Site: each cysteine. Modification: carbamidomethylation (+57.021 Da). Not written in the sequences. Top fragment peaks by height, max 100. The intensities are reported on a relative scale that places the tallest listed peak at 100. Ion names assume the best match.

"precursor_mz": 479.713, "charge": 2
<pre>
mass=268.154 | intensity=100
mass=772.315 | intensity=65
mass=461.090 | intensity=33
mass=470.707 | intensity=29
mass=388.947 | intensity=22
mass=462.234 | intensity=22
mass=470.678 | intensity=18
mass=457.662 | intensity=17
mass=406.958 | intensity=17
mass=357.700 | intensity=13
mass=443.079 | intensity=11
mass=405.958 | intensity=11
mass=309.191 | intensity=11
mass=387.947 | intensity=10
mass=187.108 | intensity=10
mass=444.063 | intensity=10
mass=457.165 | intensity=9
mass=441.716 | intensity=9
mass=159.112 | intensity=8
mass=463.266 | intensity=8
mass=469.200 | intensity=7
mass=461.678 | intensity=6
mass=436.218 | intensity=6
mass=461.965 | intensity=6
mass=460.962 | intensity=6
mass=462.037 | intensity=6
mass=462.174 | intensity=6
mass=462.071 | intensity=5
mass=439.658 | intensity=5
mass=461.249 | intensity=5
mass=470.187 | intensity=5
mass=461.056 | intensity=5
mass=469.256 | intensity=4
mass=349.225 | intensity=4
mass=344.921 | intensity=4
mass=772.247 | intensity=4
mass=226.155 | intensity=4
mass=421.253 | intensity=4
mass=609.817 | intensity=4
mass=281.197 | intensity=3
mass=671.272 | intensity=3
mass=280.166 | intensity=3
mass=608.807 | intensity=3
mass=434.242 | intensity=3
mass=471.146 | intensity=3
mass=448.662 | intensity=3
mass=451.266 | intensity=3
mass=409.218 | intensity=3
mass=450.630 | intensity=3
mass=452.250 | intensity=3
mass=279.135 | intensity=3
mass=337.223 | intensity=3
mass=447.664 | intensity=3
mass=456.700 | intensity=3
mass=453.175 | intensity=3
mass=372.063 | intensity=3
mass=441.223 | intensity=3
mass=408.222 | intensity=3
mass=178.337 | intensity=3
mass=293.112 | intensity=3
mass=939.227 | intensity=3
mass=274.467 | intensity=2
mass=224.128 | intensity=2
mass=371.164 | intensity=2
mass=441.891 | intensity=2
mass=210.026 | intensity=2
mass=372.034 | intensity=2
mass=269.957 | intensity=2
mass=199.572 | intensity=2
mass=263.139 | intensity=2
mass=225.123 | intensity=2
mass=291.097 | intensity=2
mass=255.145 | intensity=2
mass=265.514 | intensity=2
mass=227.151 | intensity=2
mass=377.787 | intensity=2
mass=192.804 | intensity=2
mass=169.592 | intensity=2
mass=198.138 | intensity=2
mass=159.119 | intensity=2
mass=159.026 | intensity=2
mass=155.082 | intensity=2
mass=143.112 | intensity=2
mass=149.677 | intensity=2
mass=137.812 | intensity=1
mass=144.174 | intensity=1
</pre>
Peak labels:
772.315,y6+
470.707,precursor-H2O++
187.108,b2+
159.112,a2+
671.272,y5+
441.223,y3+
Rank 1: SVTDDYMK - 80%

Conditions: The analysed material came from Staphylococcus aureus. Experimental condition: strain: USA300 JE2; material: cells; medium: tryptic soy agar with 100 mM MgCl2; time: 24 h growth; extract: streptavidin enrichment of probe-labelled proteins. The protease used was trypsin. The mass spectrometer used was LTQ Orbitrap, with CID as the fragmentation method.